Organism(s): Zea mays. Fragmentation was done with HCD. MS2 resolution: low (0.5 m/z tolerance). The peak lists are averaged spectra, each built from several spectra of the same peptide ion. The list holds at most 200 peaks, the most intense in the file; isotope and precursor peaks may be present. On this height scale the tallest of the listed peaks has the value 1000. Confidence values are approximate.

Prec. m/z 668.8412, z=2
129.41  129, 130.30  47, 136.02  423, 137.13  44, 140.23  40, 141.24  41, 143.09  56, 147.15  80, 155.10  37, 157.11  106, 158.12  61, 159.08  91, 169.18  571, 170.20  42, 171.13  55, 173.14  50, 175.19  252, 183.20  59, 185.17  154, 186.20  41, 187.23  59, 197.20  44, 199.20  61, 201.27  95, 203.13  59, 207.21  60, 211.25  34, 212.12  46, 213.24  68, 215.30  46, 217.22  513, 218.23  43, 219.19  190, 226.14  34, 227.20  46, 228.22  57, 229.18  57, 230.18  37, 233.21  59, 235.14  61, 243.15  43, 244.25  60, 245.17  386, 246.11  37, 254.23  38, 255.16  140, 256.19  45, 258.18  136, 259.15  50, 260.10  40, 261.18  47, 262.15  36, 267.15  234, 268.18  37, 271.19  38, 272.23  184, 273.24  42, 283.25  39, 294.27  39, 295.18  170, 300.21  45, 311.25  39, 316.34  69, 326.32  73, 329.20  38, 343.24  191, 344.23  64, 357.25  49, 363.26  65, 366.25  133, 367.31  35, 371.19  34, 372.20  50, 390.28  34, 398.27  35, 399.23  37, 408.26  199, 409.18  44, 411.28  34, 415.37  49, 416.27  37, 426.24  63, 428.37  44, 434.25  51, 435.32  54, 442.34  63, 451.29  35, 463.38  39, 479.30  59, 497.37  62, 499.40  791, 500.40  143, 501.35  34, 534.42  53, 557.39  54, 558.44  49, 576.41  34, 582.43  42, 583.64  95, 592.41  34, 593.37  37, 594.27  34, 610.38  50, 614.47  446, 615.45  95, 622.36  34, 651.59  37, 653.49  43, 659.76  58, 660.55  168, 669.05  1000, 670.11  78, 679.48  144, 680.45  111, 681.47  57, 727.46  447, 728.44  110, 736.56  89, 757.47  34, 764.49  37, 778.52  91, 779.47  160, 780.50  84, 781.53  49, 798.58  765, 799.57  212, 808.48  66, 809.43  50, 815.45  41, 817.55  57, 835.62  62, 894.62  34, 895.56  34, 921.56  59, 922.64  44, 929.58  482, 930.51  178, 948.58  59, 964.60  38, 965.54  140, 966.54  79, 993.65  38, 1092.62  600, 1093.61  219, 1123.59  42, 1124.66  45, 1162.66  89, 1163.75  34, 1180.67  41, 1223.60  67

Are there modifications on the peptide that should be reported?
Nope.

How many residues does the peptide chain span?
Number of residues: 12.

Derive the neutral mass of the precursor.
Evaluating 2 × (m/z − 1.00728) gives 1335.668 Da.

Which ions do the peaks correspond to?
499.40: y5
798.58: y8
1092.62: y10
217.22: a2
929.58: y9
727.46: y7
614.47: y6
136.02: imm. Y
245.17: b2
175.19: y1
1093.61: y10 isotope
799.57: y8 isotope
408.26: b3
343.24: y3
272.23: y2
930.51: y9 isotope
500.40: y5 isotope
255.16: y2-17
728.44: y7 isotope
157.11: y1-18
615.45: y6 isotope
1162.66: b11
326.32: y3-17
1223.60: y11
442.34: y4
610.38: b5
227.20: b2-18
409.18: b3 isotope
582.43: a5
254.23: y2-18
895.56: b8
390.28: b3-18
1163.75: b11 isotope
592.41: b5-18

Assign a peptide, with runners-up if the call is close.
LMYMAIDGVAPR 99%

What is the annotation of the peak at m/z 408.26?
m/z 408.26 is labelled b3, which refers to the first 3 residues (LMY), charge 1+.